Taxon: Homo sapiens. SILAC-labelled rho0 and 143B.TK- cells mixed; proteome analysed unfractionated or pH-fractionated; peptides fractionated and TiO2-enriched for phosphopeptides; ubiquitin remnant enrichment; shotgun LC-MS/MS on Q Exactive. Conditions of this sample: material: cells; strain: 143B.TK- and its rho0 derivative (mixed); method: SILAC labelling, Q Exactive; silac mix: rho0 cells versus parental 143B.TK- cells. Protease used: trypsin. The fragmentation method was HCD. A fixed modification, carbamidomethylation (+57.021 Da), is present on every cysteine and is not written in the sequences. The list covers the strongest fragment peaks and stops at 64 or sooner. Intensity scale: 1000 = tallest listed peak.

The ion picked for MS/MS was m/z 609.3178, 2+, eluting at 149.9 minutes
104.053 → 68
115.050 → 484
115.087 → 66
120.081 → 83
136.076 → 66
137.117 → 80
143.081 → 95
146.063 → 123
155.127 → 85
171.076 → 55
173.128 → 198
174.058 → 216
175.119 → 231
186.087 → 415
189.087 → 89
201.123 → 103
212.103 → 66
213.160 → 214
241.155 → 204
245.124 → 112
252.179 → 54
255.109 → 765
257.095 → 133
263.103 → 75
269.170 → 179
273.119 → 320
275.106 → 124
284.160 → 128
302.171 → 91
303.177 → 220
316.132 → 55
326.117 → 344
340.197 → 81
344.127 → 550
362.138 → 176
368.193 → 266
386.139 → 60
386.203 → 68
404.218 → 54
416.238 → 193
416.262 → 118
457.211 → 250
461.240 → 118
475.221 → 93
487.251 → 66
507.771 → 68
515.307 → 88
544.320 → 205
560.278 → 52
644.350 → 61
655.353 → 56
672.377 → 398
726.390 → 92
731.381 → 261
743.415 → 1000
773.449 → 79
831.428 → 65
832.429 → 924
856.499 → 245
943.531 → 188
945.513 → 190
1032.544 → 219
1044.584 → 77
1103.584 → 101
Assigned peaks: 104.053 (M immonium); 146.063 (a1); 174.058 (b1); 175.119 (y1); 257.095 (b2-H2O); 275.106 (b2); 284.160 (internal-TSL-H2O); 302.171 (internal-TSL); 303.177 (y2); 344.127 (b3-H2O); 362.138 (b3); 416.262 (y3); 457.211 (b4-H2O); 475.221 (b4); 544.320 (y4); 655.353 (y5-NH3); 672.377 (y5); 726.390 (y6-NH3); 743.415 (y6); 856.499 (y7); 943.531 (y8); 1044.584 (y9)
Match: (ac)-MTSLAQQLQR
Reliability: 99%
Competing matches: -
Elemental formula: C50H88N16O17S
Precursor mass error: -1.9 ppm
Matched intensity: 40%
Bonds covered: 9 of 9
Taxon: Homo sapiens
Precursor neutral mass: 1216.621 Da